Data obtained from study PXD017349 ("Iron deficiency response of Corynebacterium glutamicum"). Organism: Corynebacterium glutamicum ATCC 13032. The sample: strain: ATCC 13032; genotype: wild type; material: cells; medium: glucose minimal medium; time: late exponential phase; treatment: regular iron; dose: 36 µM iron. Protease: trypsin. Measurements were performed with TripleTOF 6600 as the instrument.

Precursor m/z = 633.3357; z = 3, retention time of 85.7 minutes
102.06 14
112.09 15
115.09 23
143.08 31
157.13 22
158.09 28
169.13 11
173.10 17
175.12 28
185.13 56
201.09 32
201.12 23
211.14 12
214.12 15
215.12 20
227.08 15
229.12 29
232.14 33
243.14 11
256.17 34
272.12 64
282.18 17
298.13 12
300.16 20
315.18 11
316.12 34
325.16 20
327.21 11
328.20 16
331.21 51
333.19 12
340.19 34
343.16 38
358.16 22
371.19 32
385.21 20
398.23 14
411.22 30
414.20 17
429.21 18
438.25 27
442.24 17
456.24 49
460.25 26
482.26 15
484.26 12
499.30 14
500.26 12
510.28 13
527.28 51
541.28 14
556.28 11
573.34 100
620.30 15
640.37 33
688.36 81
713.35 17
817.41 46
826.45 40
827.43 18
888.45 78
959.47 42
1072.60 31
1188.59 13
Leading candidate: LAAAEAIADIAAEDLEVGR
Certainty: 0.99
PTMs: none
Formula: C81H136N22O30
Bonds covered: 16 of 18
Species: Corynebacterium glutamicum
Precursor neutral mass: 1896.985 Da
Fragment annotation:
175.12,y(1)
232.14,y(2)
331.21,y(3)
460.25,y(4)
573.34,y(5)
688.36,y(6)
817.41,y(7)
888.45,y(8)
959.47,y(9)
185.13,b(2)
256.17,b(3)
327.21,b(4)
456.24,b(5)
527.28,b(6)
640.37,b(7)
826.45,b(9)
158.09,y(1)-17
442.24,y(4)-18
157.13,a(2)
201.09,internal AE
201.12,internal DI-28
214.12,internal AAA
229.12,internal DI
272.12,internal AAE
300.16,internal IAD
343.16,internal AAAE
358.16,internal EDL
371.19,internal AIAD
385.21,internal AEAI